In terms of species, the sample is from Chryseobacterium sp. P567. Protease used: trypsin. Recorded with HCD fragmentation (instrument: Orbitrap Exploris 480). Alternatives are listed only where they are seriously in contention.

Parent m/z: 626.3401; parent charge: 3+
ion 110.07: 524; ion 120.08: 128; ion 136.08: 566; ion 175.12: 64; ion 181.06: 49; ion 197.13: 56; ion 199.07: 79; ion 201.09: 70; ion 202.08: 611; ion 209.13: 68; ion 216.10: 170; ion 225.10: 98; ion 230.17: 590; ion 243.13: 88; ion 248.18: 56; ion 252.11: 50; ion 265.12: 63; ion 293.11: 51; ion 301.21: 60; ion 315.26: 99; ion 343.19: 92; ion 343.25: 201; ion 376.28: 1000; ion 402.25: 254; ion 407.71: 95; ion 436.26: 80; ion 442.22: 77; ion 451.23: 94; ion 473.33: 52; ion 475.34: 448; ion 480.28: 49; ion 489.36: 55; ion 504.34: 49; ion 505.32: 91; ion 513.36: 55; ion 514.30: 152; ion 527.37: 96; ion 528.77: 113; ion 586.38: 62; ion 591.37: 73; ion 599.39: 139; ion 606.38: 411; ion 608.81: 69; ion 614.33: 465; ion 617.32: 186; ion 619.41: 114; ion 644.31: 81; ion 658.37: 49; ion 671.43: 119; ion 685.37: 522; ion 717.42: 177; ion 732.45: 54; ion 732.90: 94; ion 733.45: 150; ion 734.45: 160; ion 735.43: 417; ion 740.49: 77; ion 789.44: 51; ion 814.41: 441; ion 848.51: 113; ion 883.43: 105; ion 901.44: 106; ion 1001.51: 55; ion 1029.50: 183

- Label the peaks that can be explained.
  y1+ +K[TMT6plex] 376.28, y2+ +V 475.34, y3+ +M 606.38, y4+ +E 735.43, y5+ +L 848.51, b1+ +[TMT6plex]-A 301.21, b2+ +T 402.25, b4+ +PD 614.33, b5+ +A 685.37, b6+ +E 814.41, b7+ +S 901.44, b8+ +Q 1029.50, y4-H2O+ 717.42, y6-NH3++ 480.28, b7-H2O+ 883.43, a8+ 1001.51, int AE 201.09, int SQ 216.10, int LE 243.13, whole tag 230.17

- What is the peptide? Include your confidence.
  [TMT6plex]-ATPDAESQLEMVK[TMT6plex]
Confidence: secure

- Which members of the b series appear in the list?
  b1, b2, b4, b5, b6, b7 and b8.

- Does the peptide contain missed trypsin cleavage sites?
  Count: 0.